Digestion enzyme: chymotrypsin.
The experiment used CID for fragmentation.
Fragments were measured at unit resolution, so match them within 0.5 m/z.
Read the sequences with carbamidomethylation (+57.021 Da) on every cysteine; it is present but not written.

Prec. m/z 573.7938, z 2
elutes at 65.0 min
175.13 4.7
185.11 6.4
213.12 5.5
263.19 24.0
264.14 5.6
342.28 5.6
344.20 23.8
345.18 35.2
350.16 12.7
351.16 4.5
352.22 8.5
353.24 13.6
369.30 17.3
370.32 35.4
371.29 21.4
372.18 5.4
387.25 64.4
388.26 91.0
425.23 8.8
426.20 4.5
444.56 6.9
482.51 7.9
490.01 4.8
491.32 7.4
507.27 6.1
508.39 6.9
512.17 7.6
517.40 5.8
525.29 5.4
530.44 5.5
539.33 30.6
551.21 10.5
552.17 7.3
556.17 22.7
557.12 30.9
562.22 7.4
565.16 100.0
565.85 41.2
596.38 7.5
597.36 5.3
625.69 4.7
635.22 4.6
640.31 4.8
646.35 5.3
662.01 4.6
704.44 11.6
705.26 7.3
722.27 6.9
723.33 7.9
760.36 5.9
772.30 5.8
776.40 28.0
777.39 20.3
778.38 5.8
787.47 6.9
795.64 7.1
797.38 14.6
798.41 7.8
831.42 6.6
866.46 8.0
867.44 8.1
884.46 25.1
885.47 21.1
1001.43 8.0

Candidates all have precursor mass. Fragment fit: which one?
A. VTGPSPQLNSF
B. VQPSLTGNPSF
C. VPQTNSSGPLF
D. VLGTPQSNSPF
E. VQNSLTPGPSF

Candidate D.

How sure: confident
Annotation: y2 at 263.19, y3 at 350.16, y5 at 551.21, y7 at 776.40, b2 at 213.12, b6 at 596.38, b8 at 797.38, b9 at 884.46, b4-H2O at 353.24, b9-H2O at 866.46, b9-NH3 at 867.44, a2 at 185.11, parent-H2O++ at 565.16, b8 iso1 at 798.41